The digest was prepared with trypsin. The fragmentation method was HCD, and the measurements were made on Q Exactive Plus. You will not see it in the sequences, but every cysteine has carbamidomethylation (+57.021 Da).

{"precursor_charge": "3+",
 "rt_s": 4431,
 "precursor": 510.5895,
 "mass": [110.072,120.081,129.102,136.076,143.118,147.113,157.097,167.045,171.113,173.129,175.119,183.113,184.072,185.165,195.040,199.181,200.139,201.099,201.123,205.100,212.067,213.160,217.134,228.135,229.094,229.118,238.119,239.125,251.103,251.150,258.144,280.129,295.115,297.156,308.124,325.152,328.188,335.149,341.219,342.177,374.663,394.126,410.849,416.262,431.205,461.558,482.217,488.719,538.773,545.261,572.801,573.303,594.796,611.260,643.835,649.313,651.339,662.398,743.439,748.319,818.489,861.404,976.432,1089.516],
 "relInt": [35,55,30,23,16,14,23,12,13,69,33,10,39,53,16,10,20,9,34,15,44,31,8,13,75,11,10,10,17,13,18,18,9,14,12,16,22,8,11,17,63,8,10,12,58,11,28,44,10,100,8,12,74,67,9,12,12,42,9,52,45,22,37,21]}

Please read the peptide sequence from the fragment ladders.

The precursor, m/z 510.5895 with charge state 3+, has neutral mass 1528.747 Da.

The y ladder begins at 19.018 (water plus a proton) and is read from the C-terminus:
y1 175.119: +156.101 = R
y2 335.149: +160.030 = C(+57.02)
y3 482.217: +147.068 = F
y4 611.260: +129.043 = E
y5 748.319: +137.059 = H
y6 861.404: +113.085 = L/I
y7 976.432: +115.028 = D
y8 1089.516: +113.084 = L/I
Last y -> MH+ (whole peptide): 440.24 = a gap (residues unknown)

We read the b series from the N-terminus, starting from a proton (1.007):
b2 229.094: +228.087 = a gap, perhaps M + P, or N + N
b3 342.177: +113.083 = L/I

The complement of y 1089.516 lies 99.07 from b 342.177: V

Result: {228.087}LVLDLHEFCR, incomplete where a mass is shown. Each L may be isoleucine.

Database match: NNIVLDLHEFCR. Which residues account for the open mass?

Gap 228.087 -> NN (228.086)
Its calculated mass is 1528.746 Da, and the precursor gives 1528.747.

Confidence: high
Peak annotations:
| m/z | ion |
|---|---|
| 110.072 | immonium H |
| 120.081 | immonium F |
| 175.119 | y1 |
| 185.165 | int. IV-CO |
| 200.139 | int. NI-CO |
| 201.099 | a2 |
| 201.123 | int. LD-CO |
| 212.067 | b2-NH3 |
| 213.160 | int. IV |
| 228.135 | int. NI |
| 229.094 | b2 |
| 229.118 | int. LD |
| 251.150 | int. LH |
| 325.152 | b3-NH3 |
| 328.188 | int. VLD |
| 335.149 | y2 |
| 342.177 | b3 |
| 374.663 | y5(2+) |
| 431.205 | y6(2+) |
| 482.217 | y3 |
| 488.719 | y7(2+) |
| 545.261 | y8(2+) |
| 594.796 | y9(2+) |
| 611.260 | y4 |
| 651.339 | y10(2+) |
| 748.319 | y5 |
| 861.404 | y6 |
| 976.432 | y7 |
| 1089.516 | y8 |